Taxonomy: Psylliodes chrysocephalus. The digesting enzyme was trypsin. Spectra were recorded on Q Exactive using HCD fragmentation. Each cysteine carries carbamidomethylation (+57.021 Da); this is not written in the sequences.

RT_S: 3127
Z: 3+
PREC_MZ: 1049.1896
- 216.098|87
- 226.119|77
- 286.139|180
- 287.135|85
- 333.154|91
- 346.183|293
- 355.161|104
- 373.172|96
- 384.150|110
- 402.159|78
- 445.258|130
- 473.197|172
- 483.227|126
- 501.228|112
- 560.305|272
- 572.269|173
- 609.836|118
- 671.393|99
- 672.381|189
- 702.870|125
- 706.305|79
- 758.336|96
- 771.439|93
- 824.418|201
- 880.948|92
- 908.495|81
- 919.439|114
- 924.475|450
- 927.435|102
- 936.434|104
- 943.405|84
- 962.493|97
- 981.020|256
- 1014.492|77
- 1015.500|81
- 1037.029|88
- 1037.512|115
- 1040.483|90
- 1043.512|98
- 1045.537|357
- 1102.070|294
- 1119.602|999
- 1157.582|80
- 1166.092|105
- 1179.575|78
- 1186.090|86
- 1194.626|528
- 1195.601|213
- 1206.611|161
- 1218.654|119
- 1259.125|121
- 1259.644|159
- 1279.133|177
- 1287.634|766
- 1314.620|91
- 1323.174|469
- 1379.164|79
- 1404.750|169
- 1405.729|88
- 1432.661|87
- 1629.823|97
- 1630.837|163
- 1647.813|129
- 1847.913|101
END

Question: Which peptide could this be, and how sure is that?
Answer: VDASQAGEGQLEISINEGEVPNHVQVVGGGR
How sure: almost certain, 99%

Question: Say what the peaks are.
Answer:
346.18 → y4
445.26 → y5
672.38 → y7
771.44 → y8
908.50 → y9
1119.60 → y11
560.31 → y11(2+)
1218.65 → y12
609.84 → y12(2+)
1404.75 → y14
702.87 → y14(2+)
1647.81 → y16
824.42 → y16(2+)
880.95 → y17(2+)
1847.91 → y18
924.48 → y18(2+)
981.02 → y19(2+)
1045.54 → y20(2+)
1102.07 → y21(2+)
1166.09 → y22(2+)
1194.63 → y23(2+)
1259.13 → y24(2+)
1287.63 → y25(2+)
1323.17 → y26(2+)
286.14 → b3
373.17 → b4
501.23 → b5
572.27 → b6
758.34 → b8
943.41 → b10
1629.82 → y16-18
1037.03 → y20-17(2+)
1157.58 → y22-17(2+)
1186.09 → y23-17(2+)
1279.13 → y25-17(2+)
355.16 → b4-18
483.23 → b5-18
1043.51 → prec-17(3+)
216.10 → internal SQ
287.14 → internal ASQ
402.16 → internal DASQ
1630.84 → y16-18+i

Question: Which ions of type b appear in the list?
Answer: b3, b4, b5, b6, b8 and b10.

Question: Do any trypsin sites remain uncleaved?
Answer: No missed sites.

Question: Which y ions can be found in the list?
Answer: y4, y5, y7, y8, y9, y11, y12, y14, y16, y17, y18, y19, y20, y21, y22, y23, y24, y25 and y26.